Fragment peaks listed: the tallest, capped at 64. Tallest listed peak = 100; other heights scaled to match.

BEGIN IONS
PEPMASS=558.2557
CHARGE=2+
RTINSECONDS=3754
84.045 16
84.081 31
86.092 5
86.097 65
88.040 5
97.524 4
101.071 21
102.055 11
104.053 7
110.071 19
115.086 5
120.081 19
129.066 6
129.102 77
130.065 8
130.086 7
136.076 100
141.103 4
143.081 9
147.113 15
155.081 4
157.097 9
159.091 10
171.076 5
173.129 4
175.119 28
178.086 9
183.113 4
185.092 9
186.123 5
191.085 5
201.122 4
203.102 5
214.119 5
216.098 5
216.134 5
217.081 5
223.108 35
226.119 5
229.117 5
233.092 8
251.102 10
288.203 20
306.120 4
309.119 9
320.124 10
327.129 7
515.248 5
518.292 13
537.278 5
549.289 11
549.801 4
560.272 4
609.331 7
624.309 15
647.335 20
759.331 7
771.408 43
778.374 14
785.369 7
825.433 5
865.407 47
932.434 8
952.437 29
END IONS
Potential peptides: {"YSSMETELR": 0.99}
Formula: C46H74N12O18S
Monoisotopic mass: 1114.4965 Da
Intensity explained: 47%
Cleavages seen: 7 of 8
Neutral mass: 1114.497 Da
Stretches of unproven order: T6-E7
Peak identities:
* 175.119 = y1
* 288.203 = y2
* 518.292 = y4
* 647.335 = y5
* 778.374 = y6
* 865.407 = y7
* 952.437 = y8
* 251.102 = b2
* 233.092 = b2-H2O
* 320.124 = b3-H2O
* 223.108 = a2
* 84.045 = immonium E-H2O
* 86.097 = immonium L/I
* 102.055 = immonium E
* 104.053 = immonium M
* 136.076 = immonium Y

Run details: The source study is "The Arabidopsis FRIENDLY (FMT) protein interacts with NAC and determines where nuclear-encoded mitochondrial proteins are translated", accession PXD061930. The sample derives from Arabidopsis thaliana. Experimental condition: material: seedlings; time: 8 days growth, 6 h biotin labelling; medium: liquid medium; extract: streptavidin-purified biotinylated proteins, on-bead trypsin digest. The protease used was trypsin. The peptides were measured on Q Exactive Plus.